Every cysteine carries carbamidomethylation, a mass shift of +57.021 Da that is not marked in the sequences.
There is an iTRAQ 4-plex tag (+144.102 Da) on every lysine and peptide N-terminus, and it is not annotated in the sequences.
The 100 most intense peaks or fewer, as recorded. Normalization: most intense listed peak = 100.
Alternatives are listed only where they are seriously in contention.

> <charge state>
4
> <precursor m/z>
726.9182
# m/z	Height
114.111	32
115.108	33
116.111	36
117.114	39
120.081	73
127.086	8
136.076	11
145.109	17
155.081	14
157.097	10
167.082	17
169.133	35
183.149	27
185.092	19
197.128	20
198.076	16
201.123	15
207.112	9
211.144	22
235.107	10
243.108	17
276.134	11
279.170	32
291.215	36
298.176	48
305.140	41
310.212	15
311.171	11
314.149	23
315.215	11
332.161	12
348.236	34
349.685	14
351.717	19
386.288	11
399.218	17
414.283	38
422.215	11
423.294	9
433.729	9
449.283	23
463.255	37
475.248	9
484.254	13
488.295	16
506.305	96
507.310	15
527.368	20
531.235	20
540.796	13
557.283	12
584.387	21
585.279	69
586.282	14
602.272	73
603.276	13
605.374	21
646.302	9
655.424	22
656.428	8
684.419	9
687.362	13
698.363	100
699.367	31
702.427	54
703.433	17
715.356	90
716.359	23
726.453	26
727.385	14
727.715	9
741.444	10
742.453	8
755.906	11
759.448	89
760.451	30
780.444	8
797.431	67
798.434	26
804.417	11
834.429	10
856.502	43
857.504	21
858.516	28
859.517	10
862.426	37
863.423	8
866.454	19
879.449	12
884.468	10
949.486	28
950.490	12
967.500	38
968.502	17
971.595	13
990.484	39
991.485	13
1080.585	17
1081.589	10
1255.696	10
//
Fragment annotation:
291.215 y1
348.236 y2
449.283 y3
506.305 y4
605.374 y5
702.427 y6
351.717 y6++
759.448 y7
858.516 y8
971.595 y9
422.215 b2
585.279 b3
698.363 b4
797.431 b5
884.468 b6
488.295 y4-H2O
684.419 y6-H2O
741.444 y7-H2O
866.454 b6-H2O
967.500 b7-H2O
1080.585 b8-H2O
557.283 a3
310.212 internal-PVL
311.171 internal-NPV
423.294 internal-PVLL
463.255 internal-YLVS
136.076 immonium Y
145.109 tag ion
114.111 reporter ion
115.108 reporter ion
116.111 reporter ion
117.114 reporter ion
507.310 y4 M+1
586.282 b3 M+1
699.367 b4 M+1
703.433 y6 M+1
742.453 y7-H2O M+1
760.451 y7 M+1
798.434 b5 M+1
859.517 y8 M+1
968.502 b7-H2O M+1
1081.589 b8-H2O M+1
Rank 1: YNYLVSTLVANQNPVLLVGPVGTGK
How sure: confident, 99%
Formula: C128[13C]6H218N32[15N]2O37; Calculated mass: 2903.6364 Da; Bond coverage: 14 of 24; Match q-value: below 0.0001; Source protein: Dynein axonemal heavy chain 2 (Dnah2, P0C6F1); Position in protein: 2427-2451; Precursor neutral mass: 2903.644 Da; Stretches of unproven order: Y1-N2, T7-L16

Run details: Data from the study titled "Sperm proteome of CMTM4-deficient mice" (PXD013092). Origin (species): Mus musculus. Sample details: material: sperm; itraq mix: Cmtm4 knockout and wild type. Enzyme used for proteolysis: trypsin. MS instrument: Q Exactive.